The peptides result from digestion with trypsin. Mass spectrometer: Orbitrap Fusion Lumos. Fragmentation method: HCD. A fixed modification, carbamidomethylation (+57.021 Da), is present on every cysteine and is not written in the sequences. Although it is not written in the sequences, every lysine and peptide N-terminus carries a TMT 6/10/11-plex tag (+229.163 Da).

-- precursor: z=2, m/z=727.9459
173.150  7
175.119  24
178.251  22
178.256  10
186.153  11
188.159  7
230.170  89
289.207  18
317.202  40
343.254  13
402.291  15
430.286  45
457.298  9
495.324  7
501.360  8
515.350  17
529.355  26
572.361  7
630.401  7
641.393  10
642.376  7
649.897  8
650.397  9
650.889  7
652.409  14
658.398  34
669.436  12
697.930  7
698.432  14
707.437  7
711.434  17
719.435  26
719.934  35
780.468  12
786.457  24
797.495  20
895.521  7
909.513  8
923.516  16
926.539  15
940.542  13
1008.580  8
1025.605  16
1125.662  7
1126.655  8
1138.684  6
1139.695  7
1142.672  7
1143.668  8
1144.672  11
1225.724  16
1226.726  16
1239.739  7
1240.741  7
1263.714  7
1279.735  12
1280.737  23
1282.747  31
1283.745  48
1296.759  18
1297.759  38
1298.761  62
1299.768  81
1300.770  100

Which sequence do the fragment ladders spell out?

With m/z 727.9459 and charge 2+, the precursor has a neutral mass of 1453.877 Da.

With water plus a proton (19.018) as the starting point, the y ladder from the C-terminus reads:
y1 175.119: +156.101 = R
y3 669.436: +494.317 = a gap consistent with H + K(+229.16)
y4 797.495: +128.059 = Q
y5 926.539: +129.044 = E
y6 1025.605: +99.066 = V
y7 1138.684: +113.079 = L/I
From the last y ion up to MH+: 316.20 = S with the terminal +229.16

Beginning at a proton (1.007), read the b ions from the N-terminus:
b1 317.202: +316.195 = S with the terminal +229.16
b2 430.286: +113.084 = L/I
b3 529.355: +99.069 = V
b4 658.398: +129.043 = E
b5 786.457: +128.059 = Q
b6 923.516: +137.059 = H
(MH+ - H2O) less the final b ion: 513.36 = a gap consistent with K(+229.16) + R

Across the two ladders, b 923.516 to the complement of y 175.119: 357.26 = K(+229.16)

Matched to SLVEQHKR, 1453.877 Da calc. The masses do not tell L from I, so that choice is not read from the ladders.

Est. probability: 0.99
Annotation: 175.119 (y1); 230.170 (cleaved tag); 289.207 (a1); 317.202 (b1); 402.291 (a2); 430.286 (b2); 501.360 (a3); 515.350 (y2-NH3); 529.355 (b3); 630.401 (a4); 652.409 (y3-NH3); 658.398 (b4); 669.436 (y3); 719.435 (prec-NH3(2+)); 719.934 (prec-NH3(2+)+i); 780.468 (y4-NH3); 786.457 (b5); 797.495 (y4); 895.521 (a6); 909.513 (y5-NH3); 923.516 (b6); 926.539 (y5); 1008.580 (y6-NH3); 1025.605 (y6); 1138.684 (y7); 1139.695 (y7+i)